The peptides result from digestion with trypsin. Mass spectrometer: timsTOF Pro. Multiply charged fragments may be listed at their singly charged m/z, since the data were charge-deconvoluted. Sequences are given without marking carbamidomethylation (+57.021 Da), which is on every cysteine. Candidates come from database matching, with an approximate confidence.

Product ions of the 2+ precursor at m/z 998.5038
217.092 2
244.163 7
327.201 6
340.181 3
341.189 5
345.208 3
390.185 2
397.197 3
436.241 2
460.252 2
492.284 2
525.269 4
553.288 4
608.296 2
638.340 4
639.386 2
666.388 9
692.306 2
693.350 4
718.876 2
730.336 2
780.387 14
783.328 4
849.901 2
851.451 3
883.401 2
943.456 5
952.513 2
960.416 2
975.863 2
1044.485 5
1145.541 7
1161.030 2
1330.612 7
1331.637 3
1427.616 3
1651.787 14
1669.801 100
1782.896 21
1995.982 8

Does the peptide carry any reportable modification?
No.

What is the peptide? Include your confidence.
- VNIPLEGQTTYSSNFTPK	confident

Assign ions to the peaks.
y(2) 244.163
y(3) 345.208
y(4) 492.284
y(6) 693.350
y(7) 780.387
y(8) 943.456
y(9) 1044.485
y(10) 1145.541
y(12) 1330.612
y(13)²⁺ 730.336
y(15) 1669.801
y(16) 1782.896
b(3) 327.201
b(6) 666.388
b(8) 851.451
b(9) 952.513
b(15) 1651.787
parent 1995.982

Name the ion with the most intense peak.
Peak m/z 1669.801 -> y(15): the last 15 residues (PLEGQTTYSSNFTPK), charge 1+.

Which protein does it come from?
Predicted gene 15229 (Gm15229, A0ABJ3HNY8), residues 401 to 418.

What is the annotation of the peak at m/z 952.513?
Peak m/z 952.513 -> b(9): the first 9 residues (VNIPLEGQT), charge 1+.